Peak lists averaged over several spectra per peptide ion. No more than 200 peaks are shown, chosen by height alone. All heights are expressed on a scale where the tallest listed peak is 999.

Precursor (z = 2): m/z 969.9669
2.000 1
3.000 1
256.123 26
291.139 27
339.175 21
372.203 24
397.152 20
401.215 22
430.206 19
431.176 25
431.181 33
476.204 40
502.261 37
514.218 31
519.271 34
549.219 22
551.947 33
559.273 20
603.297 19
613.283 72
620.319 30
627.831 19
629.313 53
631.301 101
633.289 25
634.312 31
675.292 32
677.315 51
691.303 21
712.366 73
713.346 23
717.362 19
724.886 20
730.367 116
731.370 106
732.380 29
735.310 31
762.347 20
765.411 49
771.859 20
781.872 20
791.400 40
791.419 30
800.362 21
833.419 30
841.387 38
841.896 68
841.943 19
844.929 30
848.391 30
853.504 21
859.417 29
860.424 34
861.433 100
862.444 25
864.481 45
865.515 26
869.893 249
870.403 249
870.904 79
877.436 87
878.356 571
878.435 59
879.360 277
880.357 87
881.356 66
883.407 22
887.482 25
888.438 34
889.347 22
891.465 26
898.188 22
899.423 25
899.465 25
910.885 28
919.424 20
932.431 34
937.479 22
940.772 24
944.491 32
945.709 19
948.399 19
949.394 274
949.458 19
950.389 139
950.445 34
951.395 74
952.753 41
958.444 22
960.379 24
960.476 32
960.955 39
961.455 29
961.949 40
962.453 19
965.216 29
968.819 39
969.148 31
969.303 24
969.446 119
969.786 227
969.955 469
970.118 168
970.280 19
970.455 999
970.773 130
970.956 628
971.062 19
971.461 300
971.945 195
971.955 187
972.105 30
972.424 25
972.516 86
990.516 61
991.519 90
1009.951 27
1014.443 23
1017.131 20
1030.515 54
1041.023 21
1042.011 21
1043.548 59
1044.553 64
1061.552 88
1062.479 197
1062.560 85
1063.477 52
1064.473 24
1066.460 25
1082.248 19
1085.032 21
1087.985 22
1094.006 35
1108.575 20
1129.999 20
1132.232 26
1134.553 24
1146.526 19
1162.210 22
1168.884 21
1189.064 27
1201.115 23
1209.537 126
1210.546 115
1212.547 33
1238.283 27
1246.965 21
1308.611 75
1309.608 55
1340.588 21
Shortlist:
#1 TVGPFEVFLAPSMSGEDR - 99%
Formula: C86H131N21O28S
Calculated monoisotopic mass: 1937.9193 Da
Residues the ladder does not order: P4-F5, P11-S14, G15-R18
Peaks accounted for: 970.46 = precursor++ 13C, 970.96 = precursor++ 13C2, 878.36 = y8, 969.96 = precursor++, 971.46 = precursor++ 13C3, 879.36 = y8 13C, 949.39 = y9, 869.89 = y16++, 870.40 = y16++ 13C, 1062.48 = y10, 950.39 = y9 13C, 1209.54 = y11, 730.37 = b7, 1210.55 = y11 13C, 731.37 = b7 13C, 631.30 = b6, 1061.55 = b10, 877.44 = b8, 880.36 = y8 13C2, 972.52 = b9-H2O, 1062.56 = b10 13C, 870.90 = y16++ 13C2, 1308.61 = y12, 951.40 = y9 13C2, 841.90 = y15++ 13C, 881.36 = y8 13C3, 1044.55 = b10-H2O 13C, 990.52 = b9, 1043.55 = b10-H2O, 878.44 = b8 13C, 1309.61 = y12 13C, 1063.48 = y10 13C, 476.20 = y4, 961.95 = precursor-H2O++ 13C2, 960.96 = precursor-H2O++, 841.39 = y15++, 502.26 = b5, 431.18 = int GPFE, 961.46 = precursor-H2O++ 13C, 859.42 = b8-H2O, 732.38 = b7 13C2, 256.12 = int APS, 1064.47 = y10 13C2, 401.22 = int VGPF, 919.42 = y17++, 603.30 = a6, 962.45 = precursor-H2O++ 13C3

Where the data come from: The sample under study is from Zea mays. Fragmentation was carried out by CID.